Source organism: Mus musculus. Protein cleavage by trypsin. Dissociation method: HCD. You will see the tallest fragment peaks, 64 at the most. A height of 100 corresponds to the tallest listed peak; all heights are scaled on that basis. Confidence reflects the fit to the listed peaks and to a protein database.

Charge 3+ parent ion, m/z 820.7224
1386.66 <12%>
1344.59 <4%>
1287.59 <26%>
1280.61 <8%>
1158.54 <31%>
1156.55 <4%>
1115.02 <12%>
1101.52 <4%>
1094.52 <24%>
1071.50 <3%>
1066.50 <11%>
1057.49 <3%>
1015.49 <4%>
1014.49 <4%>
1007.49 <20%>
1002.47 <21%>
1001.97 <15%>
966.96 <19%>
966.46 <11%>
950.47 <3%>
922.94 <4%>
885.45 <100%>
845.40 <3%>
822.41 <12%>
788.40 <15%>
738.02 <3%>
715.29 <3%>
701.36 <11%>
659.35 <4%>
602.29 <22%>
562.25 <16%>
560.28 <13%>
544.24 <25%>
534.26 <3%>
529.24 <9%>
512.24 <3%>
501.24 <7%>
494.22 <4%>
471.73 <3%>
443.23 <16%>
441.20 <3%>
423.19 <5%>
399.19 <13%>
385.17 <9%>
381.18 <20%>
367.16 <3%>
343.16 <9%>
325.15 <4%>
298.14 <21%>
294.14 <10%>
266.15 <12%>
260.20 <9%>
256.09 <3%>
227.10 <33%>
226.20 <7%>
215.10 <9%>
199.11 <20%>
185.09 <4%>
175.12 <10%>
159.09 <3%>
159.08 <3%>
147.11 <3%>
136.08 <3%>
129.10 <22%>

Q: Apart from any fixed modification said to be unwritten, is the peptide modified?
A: The answer is no.

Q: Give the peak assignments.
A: 175.12 [y_1+], 501.24 [y_3+], 602.29 [y_4+], 701.36 [y_5+], 788.40 [y_6+], 885.45 [y_7+], 443.23 [y_7++], 1014.49 [y_8+], 1101.52 [y_9+], 1158.54 [y_10+], 1287.59 [y_11+], 1386.66 [y_12+], 922.94 [y_17++], 966.46 [y_18++], 1001.97 [y_19++], 159.08 [AS internal], 185.09 [PS internal], 199.11 [TP internal], 227.10 [EP internal], 136.08 [immonium Y], 966.96 [y_18++ iso1], 1002.47 [y_19++ iso1], 1015.49 [y_8+ iso1]

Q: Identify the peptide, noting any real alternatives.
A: MATPGASGSGEKVEGSEPSVTYYR (confidence 0.90)